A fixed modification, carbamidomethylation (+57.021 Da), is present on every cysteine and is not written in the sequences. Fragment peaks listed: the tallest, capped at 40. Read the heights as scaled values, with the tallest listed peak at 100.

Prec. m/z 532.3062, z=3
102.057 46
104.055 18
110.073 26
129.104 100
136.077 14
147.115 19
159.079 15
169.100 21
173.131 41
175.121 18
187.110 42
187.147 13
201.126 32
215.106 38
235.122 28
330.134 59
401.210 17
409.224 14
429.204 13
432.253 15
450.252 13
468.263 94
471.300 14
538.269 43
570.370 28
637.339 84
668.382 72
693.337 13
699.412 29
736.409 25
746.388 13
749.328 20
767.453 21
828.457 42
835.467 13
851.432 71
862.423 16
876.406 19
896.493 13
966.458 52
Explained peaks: 147.115 y(1), 468.263 y(4), 668.382 y(6), 767.453 y(7), 896.493 y(8), 471.300 b(5), 570.370 b(6), 699.412 b(7), 828.457 b(8), 129.104 y(1)-H2O, 450.252 y(4)-H2O, 401.210 internal-ATVE, 102.057 immonium E, 110.073 immonium H
Suggested sequence: KLGATVEEVSLPHSK
Confidence in the match: 99%
Molecular formula: C70H119N19O23 | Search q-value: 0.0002 | Taxon: Carnobacterium divergens | Order not shown by the fragments: K1-T5, S10-L11, P12-S14
Likely interfering peptide: VDDVVEAYR, charge 2, m/z 533.27; its peaks: 175.121 y(1), 215.106 b(2), 330.134 b(3), 409.224 y(3), 429.204 b(4), 538.269 y(4), 637.339 y(5), 736.409 y(6), 851.432 y(7)

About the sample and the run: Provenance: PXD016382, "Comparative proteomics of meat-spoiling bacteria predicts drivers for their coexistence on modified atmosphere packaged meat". Sample details: material: bacterial cells; medium: meat simulation medium; time: exponential growth phase. Proteins were digested with trypsin. Instrument: Q Exactive HF-X; fragmentation: HCD.